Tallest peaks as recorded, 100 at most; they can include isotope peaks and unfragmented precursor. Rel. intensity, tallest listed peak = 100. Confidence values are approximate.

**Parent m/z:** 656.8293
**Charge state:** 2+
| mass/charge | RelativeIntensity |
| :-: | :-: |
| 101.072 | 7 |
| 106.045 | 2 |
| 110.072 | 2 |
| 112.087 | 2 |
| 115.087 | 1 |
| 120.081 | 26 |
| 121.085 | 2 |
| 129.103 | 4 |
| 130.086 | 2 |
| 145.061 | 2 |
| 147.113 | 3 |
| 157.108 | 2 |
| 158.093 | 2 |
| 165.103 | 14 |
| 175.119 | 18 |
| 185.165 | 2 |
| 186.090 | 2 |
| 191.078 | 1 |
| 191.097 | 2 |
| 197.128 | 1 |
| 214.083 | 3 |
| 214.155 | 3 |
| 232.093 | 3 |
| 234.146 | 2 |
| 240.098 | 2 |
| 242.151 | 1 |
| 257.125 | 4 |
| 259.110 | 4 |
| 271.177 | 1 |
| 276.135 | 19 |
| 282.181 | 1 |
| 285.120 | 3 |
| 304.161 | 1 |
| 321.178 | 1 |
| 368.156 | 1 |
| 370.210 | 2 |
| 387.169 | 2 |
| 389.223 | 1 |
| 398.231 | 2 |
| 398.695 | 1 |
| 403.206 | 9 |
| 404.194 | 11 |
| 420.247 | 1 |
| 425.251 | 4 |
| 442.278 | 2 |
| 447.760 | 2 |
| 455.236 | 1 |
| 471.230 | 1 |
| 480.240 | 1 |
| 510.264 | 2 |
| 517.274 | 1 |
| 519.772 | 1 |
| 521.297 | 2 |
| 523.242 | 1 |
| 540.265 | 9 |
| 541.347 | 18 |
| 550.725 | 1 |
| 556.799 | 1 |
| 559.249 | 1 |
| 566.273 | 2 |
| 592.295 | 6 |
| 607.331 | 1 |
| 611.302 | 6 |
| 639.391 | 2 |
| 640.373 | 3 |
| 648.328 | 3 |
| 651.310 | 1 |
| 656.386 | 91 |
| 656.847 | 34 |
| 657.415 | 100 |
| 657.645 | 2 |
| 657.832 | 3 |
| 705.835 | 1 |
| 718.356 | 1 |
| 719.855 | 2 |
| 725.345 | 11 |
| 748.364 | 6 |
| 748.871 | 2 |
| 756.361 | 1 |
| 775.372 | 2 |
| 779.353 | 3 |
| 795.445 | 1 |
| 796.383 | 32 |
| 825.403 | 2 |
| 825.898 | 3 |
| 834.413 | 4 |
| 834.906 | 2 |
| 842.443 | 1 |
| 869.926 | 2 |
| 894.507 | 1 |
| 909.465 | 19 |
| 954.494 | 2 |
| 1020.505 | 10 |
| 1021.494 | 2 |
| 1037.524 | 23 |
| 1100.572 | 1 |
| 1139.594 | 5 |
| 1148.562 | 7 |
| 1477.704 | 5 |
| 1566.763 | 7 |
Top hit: FQQIANAHGGNR
Confidence in the match: confident
Modified residues: none | Molecular formula: C55H85N21O17 | Share of listed intensity explained: 38% | Organism: Streptomyces rimosus | Precursor neutral mass: 1311.644 Da
Annotated peaks:
175.119 y1
403.206 y4
540.265 y5
611.302 y6
725.345 y7
796.383 y8
398.695 y8^2+
909.465 y9
455.236 y9^2+
1037.524 y10
276.135 b2
404.194 b3
517.274 b4
157.108 y1-H2O
158.093 y1-NH3
523.242 y5-NH3
779.353 y8-NH3
1020.505 y10-NH3
1148.562 y11-NH3
259.110 b2-NH3
387.169 b3-NH3
214.155 int. QI-CO
242.151 int. QI
257.125 int. QQ
370.210 int. QQI
101.072 immonium Q
110.072 immonium H
112.087 immonium R-NH3
120.081 immonium F
121.085 immonium F isotope

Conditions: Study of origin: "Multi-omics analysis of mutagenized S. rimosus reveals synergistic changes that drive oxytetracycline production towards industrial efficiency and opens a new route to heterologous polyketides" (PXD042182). The specimen is from Streptomyces rimosus subsp. rimosus. Conditions of this sample: material: cells. The digest was prepared with trypsin. Instrument: Q Exactive HF. The software merged each recognised isotope cluster into one peak at charge 1.